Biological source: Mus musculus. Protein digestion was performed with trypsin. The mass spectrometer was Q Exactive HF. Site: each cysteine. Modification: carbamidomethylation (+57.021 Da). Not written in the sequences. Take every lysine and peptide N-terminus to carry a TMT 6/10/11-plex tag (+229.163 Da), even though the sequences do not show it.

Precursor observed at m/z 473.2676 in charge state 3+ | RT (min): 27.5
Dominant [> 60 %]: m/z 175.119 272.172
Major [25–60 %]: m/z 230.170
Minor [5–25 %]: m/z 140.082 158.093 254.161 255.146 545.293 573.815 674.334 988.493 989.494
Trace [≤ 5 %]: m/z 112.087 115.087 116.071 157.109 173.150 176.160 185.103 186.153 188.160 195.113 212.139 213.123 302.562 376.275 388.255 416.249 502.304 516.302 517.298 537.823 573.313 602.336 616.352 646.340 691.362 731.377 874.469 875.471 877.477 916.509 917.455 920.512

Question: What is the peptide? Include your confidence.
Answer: WEEKDPR
Reliability: 0.99

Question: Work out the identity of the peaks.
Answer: imm. R-NH3 112.09, y1-H2O 157.11, y1-NH3 158.09, y1 175.12, intact tag 230.17, y2-H2O 254.16, y2-NH3 255.15, y2 272.17, a1 388.26, b1 416.25, b4++ 516.30, a2 517.30, b2 545.29, b5++ 573.82, int EKD 602.34, int EEK 616.35, a3 646.34, b3 674.33, int EEKD 731.38

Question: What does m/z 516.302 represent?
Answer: At m/z 516.302: b4++, corresponding to the first 4 residues (WEEK), charge 2+.

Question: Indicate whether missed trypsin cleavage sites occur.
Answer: Missed sites: 1, after K4.

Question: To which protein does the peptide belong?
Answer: NADH dehydrogenase [ubiquinone] 1 alpha subcomplex subunit 8 (Ndufa8, Q9DCJ5), residues 48 to 54.

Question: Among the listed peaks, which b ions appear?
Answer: b1, b2, b3, b4 and b5.